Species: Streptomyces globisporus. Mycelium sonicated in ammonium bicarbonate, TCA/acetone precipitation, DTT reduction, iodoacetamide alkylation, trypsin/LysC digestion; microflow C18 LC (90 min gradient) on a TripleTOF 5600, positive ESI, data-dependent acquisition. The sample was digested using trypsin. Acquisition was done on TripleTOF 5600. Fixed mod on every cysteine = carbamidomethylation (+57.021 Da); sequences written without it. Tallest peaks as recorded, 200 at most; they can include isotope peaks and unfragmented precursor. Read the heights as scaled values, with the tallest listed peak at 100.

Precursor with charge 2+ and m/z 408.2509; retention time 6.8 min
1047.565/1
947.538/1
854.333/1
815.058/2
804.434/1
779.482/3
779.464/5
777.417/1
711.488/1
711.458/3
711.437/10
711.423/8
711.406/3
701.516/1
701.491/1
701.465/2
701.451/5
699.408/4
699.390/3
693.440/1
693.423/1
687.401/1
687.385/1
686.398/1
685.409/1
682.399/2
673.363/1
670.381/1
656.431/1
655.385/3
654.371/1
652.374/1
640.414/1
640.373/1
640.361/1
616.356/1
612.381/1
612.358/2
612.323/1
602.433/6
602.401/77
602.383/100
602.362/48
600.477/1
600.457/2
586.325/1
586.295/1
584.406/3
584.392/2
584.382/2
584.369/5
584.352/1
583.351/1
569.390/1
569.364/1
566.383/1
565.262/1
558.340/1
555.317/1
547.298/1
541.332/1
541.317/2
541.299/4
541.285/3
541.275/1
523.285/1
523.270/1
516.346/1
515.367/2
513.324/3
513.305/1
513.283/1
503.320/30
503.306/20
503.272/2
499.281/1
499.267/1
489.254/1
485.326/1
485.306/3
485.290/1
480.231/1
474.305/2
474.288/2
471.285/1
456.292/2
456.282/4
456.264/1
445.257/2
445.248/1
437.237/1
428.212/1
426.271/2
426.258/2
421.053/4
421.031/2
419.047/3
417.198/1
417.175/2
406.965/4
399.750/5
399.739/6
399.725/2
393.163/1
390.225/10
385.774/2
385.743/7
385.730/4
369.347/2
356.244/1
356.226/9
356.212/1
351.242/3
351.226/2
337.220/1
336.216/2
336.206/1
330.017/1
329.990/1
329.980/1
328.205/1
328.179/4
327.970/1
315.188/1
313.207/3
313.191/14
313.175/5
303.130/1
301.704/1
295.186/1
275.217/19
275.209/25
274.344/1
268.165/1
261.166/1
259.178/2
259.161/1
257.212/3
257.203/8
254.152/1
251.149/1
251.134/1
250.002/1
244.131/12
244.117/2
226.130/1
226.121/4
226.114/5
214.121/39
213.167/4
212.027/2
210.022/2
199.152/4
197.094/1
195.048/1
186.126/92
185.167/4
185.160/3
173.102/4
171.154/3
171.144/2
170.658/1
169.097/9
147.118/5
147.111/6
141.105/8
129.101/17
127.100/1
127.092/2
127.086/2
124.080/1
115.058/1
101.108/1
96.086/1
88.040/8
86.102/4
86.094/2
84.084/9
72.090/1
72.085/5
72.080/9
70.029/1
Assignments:
ion	m/z
y1 +K	147.11
y2 +K	275.21
y4 +ID	503.32
y5 +V	602.38
y6 +V	701.45
y6++	351.23
b2 +NV	214.12
b3 +V	313.19
b4 +I	426.27
b5 +D	541.30
y1-H2O	129.10
y4-H2O	485.31
y5-H2O	584.38
b2-NH3	197.09
b5-H2O	523.29
b6-NH3	652.37
a2	186.13
a5	513.31
parent-NH3++	399.74
int. DK	244.13
int. VIDK	456.28
imm. V	72.08
imm. L/I	86.09
imm. D	88.04
imm. K	101.11
Shortlist:
#1 NVVIDKK - 0.99
Modified residues: none | Molecular formula: C36H66N10O11 | Theoretical neutral mass: 814.4913 Da | Precursor error: -4.9 ppm | Matched intensity: 44% | Cleavages seen: 6 of 6 | Observed mass: 814.487 Da